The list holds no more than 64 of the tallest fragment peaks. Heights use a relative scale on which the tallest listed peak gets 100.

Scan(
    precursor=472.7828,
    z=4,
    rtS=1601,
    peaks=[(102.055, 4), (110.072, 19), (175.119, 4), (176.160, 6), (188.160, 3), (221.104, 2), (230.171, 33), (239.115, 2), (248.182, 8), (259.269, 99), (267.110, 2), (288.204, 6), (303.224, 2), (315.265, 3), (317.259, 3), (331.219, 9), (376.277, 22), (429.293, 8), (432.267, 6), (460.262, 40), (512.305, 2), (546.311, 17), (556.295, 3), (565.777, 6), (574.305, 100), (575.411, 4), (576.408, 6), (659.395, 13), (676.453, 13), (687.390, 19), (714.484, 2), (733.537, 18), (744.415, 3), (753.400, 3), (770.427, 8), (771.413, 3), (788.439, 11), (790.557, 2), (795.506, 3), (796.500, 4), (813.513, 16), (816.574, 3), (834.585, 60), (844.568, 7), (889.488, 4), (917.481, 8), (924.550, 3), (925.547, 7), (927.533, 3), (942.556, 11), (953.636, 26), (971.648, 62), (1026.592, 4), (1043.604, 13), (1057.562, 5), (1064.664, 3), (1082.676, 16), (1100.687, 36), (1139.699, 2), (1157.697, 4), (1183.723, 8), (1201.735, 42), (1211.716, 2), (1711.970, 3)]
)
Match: [+229.1629]-TENITEHTK[+229.1629]K[+229.1629]
Probability: 99%
Modifications: a TMT 6/10/11-plex tag on the N-terminus, a TMT 6/10/11-plex tag on K9 and a TMT 6/10/11-plex tag on K10; Theoretical neutral mass: 1887.1034 Da; Error: -0.7 ppm; Share of listed intensity explained: 69%; Bond coverage: 9 of 9; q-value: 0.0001; Source protein: Bifunctional protein FolD (folD, P54382); Location: 192-201; Protein's organism: Bacillus subtilis; Order taken from the database: none
Matched peaks: 102.055 [immonium E] | 110.072 [immonium H] | 221.104 [HT-H2O internal] | 230.171 [intact tag] | 239.115 [HT internal] | 267.110 [EH internal] | 303.224 [a1] | 331.219 [b1] | 376.277 [y1] | 432.267 [a2] | 460.262 [b2] | 546.311 [a3] | 556.295 [b3-H2O] | 574.305 [b3] | 659.395 [a4] | 687.390 [b4] | 733.537 [y2] | 770.427 [b5-H2O] | 771.413 [b5-NH3] | 788.439 [b5] | 816.574 [y3-H2O] | 834.585 [y3] | 889.488 [a6] | 917.481 [b6] | 953.636 [y4-H2O] | 971.648 [y4] | 1082.676 [y5-H2O] | 1100.687 [y5] | 1183.723 [y6-H2O] | 1201.735 [y6]

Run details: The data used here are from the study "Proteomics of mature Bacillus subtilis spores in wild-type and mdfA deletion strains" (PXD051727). The sample was sourced from Bacillus subtilis PY79. Recorded for this sample: strain: PY79; material: mature spores; extract: high pH reversed-phase peptide fraction; fraction: 4. For digestion, trypsin was used. Data were collected on Orbitrap Fusion.